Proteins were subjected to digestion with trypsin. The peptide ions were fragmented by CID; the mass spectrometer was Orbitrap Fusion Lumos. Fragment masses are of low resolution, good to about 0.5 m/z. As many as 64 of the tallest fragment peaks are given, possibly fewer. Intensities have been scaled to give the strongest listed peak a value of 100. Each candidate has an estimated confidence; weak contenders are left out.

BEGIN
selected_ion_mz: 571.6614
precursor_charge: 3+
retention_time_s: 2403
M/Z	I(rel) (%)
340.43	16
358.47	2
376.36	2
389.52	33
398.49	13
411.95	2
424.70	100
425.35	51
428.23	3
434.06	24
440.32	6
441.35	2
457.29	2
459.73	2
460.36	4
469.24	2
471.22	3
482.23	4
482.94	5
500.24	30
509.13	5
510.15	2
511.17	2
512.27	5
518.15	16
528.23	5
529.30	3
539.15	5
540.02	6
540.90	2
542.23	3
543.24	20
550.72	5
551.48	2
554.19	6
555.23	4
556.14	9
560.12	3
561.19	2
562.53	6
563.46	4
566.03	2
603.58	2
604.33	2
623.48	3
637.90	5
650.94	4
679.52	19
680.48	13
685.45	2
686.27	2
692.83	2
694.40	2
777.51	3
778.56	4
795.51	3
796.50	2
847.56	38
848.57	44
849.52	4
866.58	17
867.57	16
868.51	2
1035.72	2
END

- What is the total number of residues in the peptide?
  A total of 16 residues.

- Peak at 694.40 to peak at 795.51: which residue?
  Delta = 101.11; match: threonine (T) (residue mass 101.05).

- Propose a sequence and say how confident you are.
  {"(tmt)-QPPAATAPAPAAPAPR": "99%"}

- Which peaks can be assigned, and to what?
  340.43 y7++, 398.49 b6++, 424.70 y9++, 434.06 b7++, 440.32 y4, 441.35 y4 13C, 518.15 b9++, 623.48 b4, 679.52 y7, 694.40 b5, 777.51 b6-H2O, 778.56 b6-NH3, 795.51 b6, 847.56 y9, 848.57 b7-H2O, 866.58 b7

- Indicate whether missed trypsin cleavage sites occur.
  Count: 0.

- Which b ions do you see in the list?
  b4, b5, b6, b7 and b9.

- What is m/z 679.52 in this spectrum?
  At m/z 679.52 the ion is y7, which denotes the last 7 residues (PAAPAPR), charge 1+.